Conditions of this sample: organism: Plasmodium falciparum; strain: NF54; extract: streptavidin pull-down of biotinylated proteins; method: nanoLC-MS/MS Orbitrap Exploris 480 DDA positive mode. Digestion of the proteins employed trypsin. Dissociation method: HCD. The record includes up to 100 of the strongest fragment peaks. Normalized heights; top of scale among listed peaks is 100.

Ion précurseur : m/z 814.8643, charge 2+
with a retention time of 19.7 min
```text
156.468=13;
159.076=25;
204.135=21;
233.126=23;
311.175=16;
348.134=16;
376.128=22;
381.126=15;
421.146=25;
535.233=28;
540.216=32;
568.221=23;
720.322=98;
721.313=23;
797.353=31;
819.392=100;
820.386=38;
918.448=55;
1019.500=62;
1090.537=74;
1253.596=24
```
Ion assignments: 819.392 [y8], 720.322 [y7], 1090.537 [y11], 1019.500 [y10], 918.448 [y9], 535.233 [y5], 159.076 [b2], 1253.596 [y12], 376.128 [b4], 204.135 [y2], 348.134 [a4]
Potential peptides:
1. ASGC(+57.02)YATVVGQSEDGK - 0.99
Modified residues: carbamidomethylation on C4; Monoisotopic mass: 1627.7148 Da; Share of listed intensity explained: 69%; Cleavages seen: 9 of 15; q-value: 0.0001; Residues the ladder does not order: A1-S2, G3-C4, G10-Q11, S12-D14, G15-K16